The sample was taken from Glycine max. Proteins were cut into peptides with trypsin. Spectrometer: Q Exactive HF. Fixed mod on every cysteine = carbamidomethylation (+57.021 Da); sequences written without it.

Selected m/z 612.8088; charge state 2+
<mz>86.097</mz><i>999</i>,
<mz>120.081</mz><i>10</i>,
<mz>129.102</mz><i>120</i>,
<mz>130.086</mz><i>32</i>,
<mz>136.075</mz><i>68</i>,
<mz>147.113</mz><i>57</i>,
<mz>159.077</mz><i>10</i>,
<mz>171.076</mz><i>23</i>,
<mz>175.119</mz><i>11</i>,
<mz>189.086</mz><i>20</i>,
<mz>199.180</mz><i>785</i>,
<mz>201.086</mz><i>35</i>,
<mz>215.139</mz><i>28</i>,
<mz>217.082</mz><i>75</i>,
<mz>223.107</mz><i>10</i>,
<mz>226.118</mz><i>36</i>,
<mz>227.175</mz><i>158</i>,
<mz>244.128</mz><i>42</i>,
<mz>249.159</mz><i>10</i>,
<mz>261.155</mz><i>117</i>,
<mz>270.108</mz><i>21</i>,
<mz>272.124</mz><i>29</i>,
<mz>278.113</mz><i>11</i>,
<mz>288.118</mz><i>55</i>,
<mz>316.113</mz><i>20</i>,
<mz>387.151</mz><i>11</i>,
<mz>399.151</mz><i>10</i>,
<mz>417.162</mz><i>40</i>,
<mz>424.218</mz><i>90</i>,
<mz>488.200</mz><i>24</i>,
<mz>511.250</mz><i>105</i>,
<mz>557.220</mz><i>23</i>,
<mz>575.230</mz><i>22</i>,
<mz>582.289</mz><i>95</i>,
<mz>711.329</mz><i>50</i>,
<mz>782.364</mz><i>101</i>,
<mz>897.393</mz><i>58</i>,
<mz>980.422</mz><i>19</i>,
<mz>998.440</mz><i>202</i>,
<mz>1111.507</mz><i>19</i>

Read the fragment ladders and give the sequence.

The precursor m/z of 612.8088 at charge 2+ translates to a neutral mass of 1223.603 Da.

y series, C-terminal end first, starting from the mass of water plus a proton (19.018):
y1 147.113: +128.095 = K
y2 261.155: +114.042 = N
y3 424.218: +163.063 = Y
y4 511.250: +87.032 = S
y5 582.289: +71.039 = A
y6 711.329: +129.040 = E
y7 782.364: +71.035 = A
y8 897.393: +115.029 = D
y9 998.440: +101.047 = T
Difference between MH+ and the last y ion: 226.17 = possibly L/I + L/I

Partial sequence: {226.17}TDAEASYNK.

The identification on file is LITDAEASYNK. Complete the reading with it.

Gap 226.17 -> LI (226.168)
Its calculated mass is 1223.603 Da, and the precursor gives 1223.603.

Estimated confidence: firm
Peak labels: 86.10 Imm-L/I, 129.10 y1-18, 130.09 y1-17, 136.08 Imm-Y, 147.11 y1, 159.08 int(AS), 189.09 int(TD-28), 199.18 a2, 201.09 int(AE), 215.14 int(IT), 217.08 int(TD), 227.18 b2, 244.13 y2-17, 261.16 y2, 270.11 int(TDA-18), 272.12 int(AEA), 278.11 int(YN), 288.12 int(TDA), 316.11 int(DAE), 387.15 int(DAEA), 417.16 int(TDAE), 424.22 y3, 511.25 y4, 582.29 y5, 711.33 y6, 782.36 y7, 897.39 y8, 980.42 y9-18, 998.44 y9